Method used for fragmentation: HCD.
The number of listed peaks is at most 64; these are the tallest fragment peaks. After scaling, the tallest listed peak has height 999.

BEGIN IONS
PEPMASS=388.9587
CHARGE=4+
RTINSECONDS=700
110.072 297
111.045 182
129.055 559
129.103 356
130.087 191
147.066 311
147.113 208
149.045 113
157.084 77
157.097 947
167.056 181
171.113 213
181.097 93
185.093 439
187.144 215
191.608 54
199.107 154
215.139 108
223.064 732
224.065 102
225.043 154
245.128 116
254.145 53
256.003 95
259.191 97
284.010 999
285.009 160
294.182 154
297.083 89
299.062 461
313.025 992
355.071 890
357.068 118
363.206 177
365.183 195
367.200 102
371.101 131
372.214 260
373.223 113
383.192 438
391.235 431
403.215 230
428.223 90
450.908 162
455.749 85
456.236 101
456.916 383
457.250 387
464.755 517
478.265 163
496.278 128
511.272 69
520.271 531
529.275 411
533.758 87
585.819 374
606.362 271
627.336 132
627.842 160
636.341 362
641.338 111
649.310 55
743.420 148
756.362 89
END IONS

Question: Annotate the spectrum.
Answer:
m/z 147.113: y1
m/z 294.182: y2
m/z 391.235: y3
m/z 606.362: y5
m/z 743.420: y6
m/z 372.214: y6++
m/z 464.755: y8++
m/z 529.275: y9++
m/z 585.819: y10++
m/z 636.341: y11++
m/z 456.916: y12+++
m/z 367.200: y13++++
m/z 185.093: b2
m/z 383.192: b4
m/z 496.278: b5
m/z 129.103: y1-H2O
m/z 130.087: y1-NH3
m/z 373.223: y3-H2O
m/z 363.206: y6-H2O++
m/z 455.749: y8-H2O++
m/z 456.236: y8-NH3++
m/z 520.271: y9-H2O++
m/z 627.336: y11-H2O++
m/z 365.183: b4-H2O
m/z 478.265: b5-H2O
m/z 157.097: a2
m/z 171.113: PT-CO internal
m/z 181.097: PT-H2O internal
m/z 187.144: TL-CO internal
m/z 199.107: PT internal
m/z 215.139: TL internal
m/z 245.128: PF internal
m/z 110.072: imm(H)
m/z 457.250: y12+++ M+1
m/z 627.842: y11-H2O++ M+1

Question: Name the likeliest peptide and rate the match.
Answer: SPPTLEGQHSKPFK [secure]